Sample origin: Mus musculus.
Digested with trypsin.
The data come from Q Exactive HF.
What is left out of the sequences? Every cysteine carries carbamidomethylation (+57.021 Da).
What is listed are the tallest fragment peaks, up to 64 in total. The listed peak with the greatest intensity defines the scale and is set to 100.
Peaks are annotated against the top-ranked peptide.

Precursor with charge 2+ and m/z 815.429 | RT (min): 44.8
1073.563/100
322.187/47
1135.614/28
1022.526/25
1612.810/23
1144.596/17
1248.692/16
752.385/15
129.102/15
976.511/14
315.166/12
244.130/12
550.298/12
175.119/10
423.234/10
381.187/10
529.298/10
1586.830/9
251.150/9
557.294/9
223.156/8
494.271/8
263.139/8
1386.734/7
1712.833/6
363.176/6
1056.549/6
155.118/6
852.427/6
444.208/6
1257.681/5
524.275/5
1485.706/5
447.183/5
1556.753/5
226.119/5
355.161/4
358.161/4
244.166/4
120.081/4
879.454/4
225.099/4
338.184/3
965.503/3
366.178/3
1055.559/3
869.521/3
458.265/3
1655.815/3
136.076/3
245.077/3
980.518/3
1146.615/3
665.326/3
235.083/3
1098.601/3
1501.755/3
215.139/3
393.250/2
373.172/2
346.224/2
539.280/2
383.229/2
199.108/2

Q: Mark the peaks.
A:
175.119 → y(1)+
322.187 → y(2)+
550.298 → y(4)+
665.326 → y(5)+
879.454 → y(7)+
976.511 → y(8)+
1073.563 → y(9)+
1144.596 → y(10)+
1257.681 → y(11)+
1386.734 → y(12)+
1501.755 → y(13)+
244.130 → b(2)+
373.172 → b(3)+
557.294 → b(5)+
1055.559 → y(9)-H2O+
226.119 → b(2)-H2O+
355.161 → b(3)-H2O+
539.280 → b(5)-H2O+
529.298 → a(5)+
199.108 → PT internal
215.139 → TL internal
245.077 → DE internal
358.161 → DEL internal
524.275 → PPTLD internal
120.081 → immonium F

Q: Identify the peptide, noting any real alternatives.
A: KDELAPPTLDLDFR
Certainty: near certain, 99%